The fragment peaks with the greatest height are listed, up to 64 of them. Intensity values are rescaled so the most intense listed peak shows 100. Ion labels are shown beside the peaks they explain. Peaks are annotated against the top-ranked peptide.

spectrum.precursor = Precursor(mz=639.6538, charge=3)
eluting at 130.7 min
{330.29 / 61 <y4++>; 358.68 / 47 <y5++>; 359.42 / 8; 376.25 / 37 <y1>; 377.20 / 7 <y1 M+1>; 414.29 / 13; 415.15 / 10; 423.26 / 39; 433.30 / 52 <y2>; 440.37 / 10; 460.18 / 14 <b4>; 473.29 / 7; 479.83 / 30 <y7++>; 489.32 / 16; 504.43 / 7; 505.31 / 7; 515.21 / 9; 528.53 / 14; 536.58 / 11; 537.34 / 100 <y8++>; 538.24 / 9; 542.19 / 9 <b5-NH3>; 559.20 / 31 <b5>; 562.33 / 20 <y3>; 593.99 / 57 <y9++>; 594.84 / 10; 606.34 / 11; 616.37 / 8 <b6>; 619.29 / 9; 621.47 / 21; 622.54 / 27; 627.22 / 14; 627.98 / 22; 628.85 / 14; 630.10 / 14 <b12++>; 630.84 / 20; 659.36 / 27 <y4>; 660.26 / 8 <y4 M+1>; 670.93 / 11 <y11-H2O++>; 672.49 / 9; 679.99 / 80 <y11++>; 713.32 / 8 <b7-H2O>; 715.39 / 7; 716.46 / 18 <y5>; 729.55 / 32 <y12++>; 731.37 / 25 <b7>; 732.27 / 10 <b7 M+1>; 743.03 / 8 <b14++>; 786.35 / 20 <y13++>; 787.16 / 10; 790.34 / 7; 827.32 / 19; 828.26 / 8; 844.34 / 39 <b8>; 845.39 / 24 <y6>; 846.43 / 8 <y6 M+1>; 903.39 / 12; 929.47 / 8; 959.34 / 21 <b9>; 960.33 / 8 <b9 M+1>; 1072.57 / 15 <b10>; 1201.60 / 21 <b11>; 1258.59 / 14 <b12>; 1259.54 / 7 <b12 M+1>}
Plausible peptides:
* MDVNVGDIDIEGPEGK[TMT6plex] (99%)
Chemical formula: C78[13C]4H134N19[15N]O30S; Monoisotopic mass: 1915.9400 Da; Explained intensity: 70%; Protein: Neuroblast differentiation-associated protein AHNAK (AHNAK, Q09666); Organism: Homo sapiens; Precursor neutral mass: 1915.940 Da; Residues whose order the peaks leave open: M1-V3

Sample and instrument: Sample from Homo sapiens. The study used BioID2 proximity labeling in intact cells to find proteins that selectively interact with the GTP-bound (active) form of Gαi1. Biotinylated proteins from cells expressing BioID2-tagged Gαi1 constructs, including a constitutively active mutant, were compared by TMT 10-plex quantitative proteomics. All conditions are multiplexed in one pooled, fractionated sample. Reduction with DTT, chloroacetamide alkylation, trypsin digestion, C18 desalting, TMT10plex labeling, pooled, high-pH reversed-phase fractionation into 8 fractions; nano-LC C18 50 cm, Orbitrap Fusion, multinotch SPS-MS3 quantitation. Digestion enzyme: trypsin. The peptide ions were fragmented by CID; the mass spectrometer was Orbitrap Fusion. MS2 resolution: low (0.5 m/z tolerance).